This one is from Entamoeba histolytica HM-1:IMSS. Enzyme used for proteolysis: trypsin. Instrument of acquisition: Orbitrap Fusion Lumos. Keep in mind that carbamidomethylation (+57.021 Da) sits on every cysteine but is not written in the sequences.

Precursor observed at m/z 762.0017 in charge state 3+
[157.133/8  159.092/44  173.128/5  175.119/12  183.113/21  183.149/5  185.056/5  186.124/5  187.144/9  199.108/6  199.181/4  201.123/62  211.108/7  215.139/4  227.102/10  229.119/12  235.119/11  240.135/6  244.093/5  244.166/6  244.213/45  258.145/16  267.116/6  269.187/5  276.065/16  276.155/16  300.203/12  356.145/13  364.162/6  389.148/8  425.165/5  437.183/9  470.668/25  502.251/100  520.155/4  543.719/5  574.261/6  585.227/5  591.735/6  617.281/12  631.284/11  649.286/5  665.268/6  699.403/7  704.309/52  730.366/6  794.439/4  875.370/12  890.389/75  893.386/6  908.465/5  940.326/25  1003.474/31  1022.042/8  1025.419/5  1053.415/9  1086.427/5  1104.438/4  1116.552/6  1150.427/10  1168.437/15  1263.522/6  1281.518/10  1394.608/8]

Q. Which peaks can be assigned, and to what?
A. y2 +EK = 276.16, y4 +PE = 502.25, y5 +D = 617.28, y6 +S = 704.31, y7 +W = 890.39, y8 +L = 1003.47, y9 +L = 1116.55, b2 +EV = 229.12, b6 = 649.29, b8 +PM[Oxidation] = 893.39, b9 +C = 1053.42, b10 +D = 1168.44, b11 +L = 1281.52, b12 +L = 1394.61, y2-H2O = 258.15, y7-NH3++ = 437.18, b2-H2O = 211.11, b5-H2O = 574.26, b6-H2O = 631.28, b8-H2O = 875.37, b10-CH4SO = 1104.44, b10-H2O = 1150.43, b11-H2O = 1263.52, a2 = 201.12, a9 = 1025.42, internal PE-CO = 199.11, internal PE = 227.10, internal PH = 235.12, internal CD = 276.07, internal PEE = 356.15, internal PHE = 364.16, internal CDL = 389.15, internal PM[Oxidation]CD = 520.16, internal PHEGPM[Oxidation] = 665.27, immonium W = 159.09

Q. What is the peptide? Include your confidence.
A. EVPHEGPM[Oxidation]CDLLWSDPEEK
Estimated probability: 0.99

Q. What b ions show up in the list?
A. b2, b6, b8, b9, b10, b11 and b12.